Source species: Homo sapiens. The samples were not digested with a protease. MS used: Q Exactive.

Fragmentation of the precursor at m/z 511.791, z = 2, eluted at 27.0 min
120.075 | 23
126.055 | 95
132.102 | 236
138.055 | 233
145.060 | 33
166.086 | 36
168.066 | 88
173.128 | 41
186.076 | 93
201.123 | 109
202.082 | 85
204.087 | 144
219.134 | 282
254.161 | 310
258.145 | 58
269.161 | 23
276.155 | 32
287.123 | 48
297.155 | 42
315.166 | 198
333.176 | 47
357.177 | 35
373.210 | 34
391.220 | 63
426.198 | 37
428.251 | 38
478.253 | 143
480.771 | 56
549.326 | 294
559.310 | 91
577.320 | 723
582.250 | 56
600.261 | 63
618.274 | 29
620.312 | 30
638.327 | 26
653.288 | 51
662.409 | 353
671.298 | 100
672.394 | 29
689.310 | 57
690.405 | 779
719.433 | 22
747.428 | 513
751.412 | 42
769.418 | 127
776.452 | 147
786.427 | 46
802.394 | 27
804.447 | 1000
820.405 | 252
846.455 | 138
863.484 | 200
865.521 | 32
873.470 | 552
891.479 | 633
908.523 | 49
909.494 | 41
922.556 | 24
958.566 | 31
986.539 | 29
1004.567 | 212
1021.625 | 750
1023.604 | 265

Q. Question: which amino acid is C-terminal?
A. L/I (leucine or isoleucine).

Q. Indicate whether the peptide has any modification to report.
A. No, none.

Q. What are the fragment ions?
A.
mz,ion
132.10,y1 +L
219.13,y2 +S
276.16,y3 +G
333.18,y4 +G
769.42,y8
254.16,b2 +RP
391.22,b3 +H
478.25,b4 +S
577.32,b5 +V
690.41,b6 +I
747.43,b7 +G
804.45,b8 +G
891.48,b9 +S
201.12,y2-H2O
258.15,y3-H2O
315.17,y4-H2O
428.25,y5-H2O
751.41,y8-H2O
373.21,b3-H2O
559.31,b5-H2O
672.39,b6-H2O
873.47,b9-H2O
549.33,a5
662.41,a6
719.43,a7
776.45,a8
863.48,a9
145.06,GS internal
202.08,GGS internal

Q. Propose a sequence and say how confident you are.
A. RPHSVIGGSL (confidence 0.99)

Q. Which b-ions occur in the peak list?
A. b2, b3, b4, b5, b6, b7, b8 and b9.

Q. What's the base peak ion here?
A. Ion b8 is the peak at m/z 804.447: the first 8 residues (RPHSVIGG), charge 1+.

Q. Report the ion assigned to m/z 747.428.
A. m/z 747.428 corresponds to b7, i.e. the first 7 residues (RPHSVIG), charge 1+.